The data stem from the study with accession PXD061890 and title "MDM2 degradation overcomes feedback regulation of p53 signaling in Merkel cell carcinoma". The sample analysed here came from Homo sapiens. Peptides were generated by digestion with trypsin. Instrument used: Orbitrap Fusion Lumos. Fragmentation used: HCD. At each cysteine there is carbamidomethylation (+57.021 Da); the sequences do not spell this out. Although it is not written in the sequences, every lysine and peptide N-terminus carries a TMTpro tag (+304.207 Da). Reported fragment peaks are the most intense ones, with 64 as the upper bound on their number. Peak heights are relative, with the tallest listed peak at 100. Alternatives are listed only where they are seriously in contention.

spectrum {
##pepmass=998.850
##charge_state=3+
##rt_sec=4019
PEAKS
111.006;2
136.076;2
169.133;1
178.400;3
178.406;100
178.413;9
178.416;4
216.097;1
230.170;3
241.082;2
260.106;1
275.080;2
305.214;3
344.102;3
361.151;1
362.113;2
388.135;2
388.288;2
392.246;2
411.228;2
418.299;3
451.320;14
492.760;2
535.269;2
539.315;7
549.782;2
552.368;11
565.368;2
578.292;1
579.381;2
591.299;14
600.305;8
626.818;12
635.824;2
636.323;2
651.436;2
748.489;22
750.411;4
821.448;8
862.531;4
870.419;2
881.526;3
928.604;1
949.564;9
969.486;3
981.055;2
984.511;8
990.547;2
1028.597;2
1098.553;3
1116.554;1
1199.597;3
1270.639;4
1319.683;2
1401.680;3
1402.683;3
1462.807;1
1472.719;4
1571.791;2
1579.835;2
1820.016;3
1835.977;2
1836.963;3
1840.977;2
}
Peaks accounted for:
136.076  Y immonium
305.214  whole tag
344.102  int(CNS-H2O)
362.113  int(CNS)
392.246  b1
451.320  y1
539.315  b2
552.368  y2
651.436  y3
748.489  y4
750.411  b4
821.448  b5
862.531  y5
949.564  y6
984.511  b6
1098.553  b7
1199.597  b8
1270.639  b9
1401.680  b10
1402.683  b10 isotope
1472.719  b11
1571.791  b12
Putative peptide: SFPNAYNTAMAVCNSISNPVTK
Match probability: 0.99
Explained intensity: 36% | Cleavages seen: 17 of 21 | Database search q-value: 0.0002 | From protein: mRNA-capping enzyme (RNGTT, O60942) | Protein's organism: Homo sapiens | Measured neutral mass: 2993.528 Da